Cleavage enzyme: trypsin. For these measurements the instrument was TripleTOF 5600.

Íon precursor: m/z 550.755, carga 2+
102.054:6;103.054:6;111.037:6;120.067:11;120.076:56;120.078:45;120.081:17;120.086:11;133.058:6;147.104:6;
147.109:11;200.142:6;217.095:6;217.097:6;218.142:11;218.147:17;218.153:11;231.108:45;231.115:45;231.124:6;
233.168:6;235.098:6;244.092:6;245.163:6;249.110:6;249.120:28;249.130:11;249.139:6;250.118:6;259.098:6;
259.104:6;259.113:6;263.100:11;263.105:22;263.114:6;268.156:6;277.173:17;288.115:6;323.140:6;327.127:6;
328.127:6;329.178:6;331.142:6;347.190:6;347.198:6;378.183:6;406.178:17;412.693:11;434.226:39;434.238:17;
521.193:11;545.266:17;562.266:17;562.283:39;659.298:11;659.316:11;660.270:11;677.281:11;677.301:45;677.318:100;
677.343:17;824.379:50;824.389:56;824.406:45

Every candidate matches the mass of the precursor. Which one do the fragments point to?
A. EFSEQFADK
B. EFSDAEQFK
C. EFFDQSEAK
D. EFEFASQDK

Option C. The counts of b and y ions that match are 2 for A, 2 for B, 7 for C and 2 for D.

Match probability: 99%
Matched peaks: 102.054 -> a1, 120.081 -> imm(F), 218.147 -> y2, 249.120 -> a2, 259.104 -> b2-H2O, 329.178 -> y3-H2O, 347.190 -> y3, 406.178 -> b3-H2O, 412.693 -> y7 2+, 434.226 -> y4, 521.193 -> b4-H2O, 545.266 -> y5-NH3, 562.283 -> y5, 659.298 -> y6-H2O, 660.270 -> y6-NH3, 677.318 -> y6, 824.379 -> y7